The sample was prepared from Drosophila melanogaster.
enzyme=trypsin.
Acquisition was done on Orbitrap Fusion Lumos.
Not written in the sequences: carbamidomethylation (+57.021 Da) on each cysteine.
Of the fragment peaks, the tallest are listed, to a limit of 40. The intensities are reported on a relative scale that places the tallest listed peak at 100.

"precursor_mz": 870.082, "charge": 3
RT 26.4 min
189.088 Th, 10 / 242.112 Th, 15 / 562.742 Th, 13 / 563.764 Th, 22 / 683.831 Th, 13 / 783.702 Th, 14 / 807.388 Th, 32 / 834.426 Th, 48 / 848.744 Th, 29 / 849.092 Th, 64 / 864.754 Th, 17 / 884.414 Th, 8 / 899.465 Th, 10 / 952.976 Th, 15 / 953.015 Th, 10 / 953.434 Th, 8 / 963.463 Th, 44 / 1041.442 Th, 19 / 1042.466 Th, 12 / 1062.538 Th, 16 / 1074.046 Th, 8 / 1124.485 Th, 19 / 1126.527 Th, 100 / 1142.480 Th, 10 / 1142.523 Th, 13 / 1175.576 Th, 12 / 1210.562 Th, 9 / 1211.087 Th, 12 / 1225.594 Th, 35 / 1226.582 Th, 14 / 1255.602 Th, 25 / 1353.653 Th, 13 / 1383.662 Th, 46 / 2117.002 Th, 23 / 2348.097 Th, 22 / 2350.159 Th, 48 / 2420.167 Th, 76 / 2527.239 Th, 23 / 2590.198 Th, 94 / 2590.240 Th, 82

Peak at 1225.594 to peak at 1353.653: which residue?
The difference is 128.059, which corresponds to glutamine (Q), residue mass 128.059.

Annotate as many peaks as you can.
189.088: b2, 242.112: b3-H2O, 563.764: y9++, 683.831: b13-NH3++, 834.426: y7, 899.465: y8-CH4SO, 952.976: y16++, 963.463: y8, 1074.046: y18++, 1126.527: y9, 1142.523: b11, 1225.594: y10, 1255.602: b12, 1353.653: y11, 1383.662: b13, 2117.002: b19, 2420.167: y21

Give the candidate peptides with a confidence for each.
STASDNQHTVTIQVYEGERPM(ox)TK (probable)

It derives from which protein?
Endoplasmic reticulum chaperone BiP (Hsc70-3, P29844), residues 452 to 474 (shared; other genes: 1).